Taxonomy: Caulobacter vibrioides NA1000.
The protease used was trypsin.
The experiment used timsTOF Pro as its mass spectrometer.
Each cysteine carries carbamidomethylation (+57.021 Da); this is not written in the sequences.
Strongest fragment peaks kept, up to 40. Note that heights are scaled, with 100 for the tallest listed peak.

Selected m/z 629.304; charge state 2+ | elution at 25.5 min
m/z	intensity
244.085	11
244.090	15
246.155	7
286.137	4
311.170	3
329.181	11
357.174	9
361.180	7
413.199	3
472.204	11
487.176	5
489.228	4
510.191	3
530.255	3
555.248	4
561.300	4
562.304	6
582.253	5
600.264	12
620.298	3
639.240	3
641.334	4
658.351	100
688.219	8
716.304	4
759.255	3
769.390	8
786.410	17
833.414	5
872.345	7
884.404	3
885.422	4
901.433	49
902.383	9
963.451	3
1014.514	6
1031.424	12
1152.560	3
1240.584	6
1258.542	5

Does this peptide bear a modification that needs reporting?
No, there is none to report.

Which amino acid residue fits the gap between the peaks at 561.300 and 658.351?
Measured gap 97.051 versus residue mass 97.053: a match to proline (P).

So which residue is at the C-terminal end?
R (arginine).

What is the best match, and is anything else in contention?
DAGIDQPSIDAR
Conf.: 99%

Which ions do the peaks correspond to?
246.155: y2
361.180: y3
561.300: y5
658.351: y6
786.410: y7
901.433: y8
1014.514: y9
244.090: b3
357.174: b4
472.204: b5
600.264: b6
641.334: y6-NH3
769.390: y7-NH3
884.404: y8-NH3
582.253: b6-H2O
329.181: a4
620.298: prec-H2O++
286.137: internal GID
413.199: internal PSID

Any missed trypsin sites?
Missed cleavages: none.

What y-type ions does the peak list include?
y2, y3, y5, y6, y7, y8 and y9.

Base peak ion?
The peak at m/z 658.351 is assigned to y6, which represents the last 6 residues (PSIDAR), charge 1+.

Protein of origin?
Release factor glutamine methyltransferase (prmC, Q9A9T7), residues 18 to 29.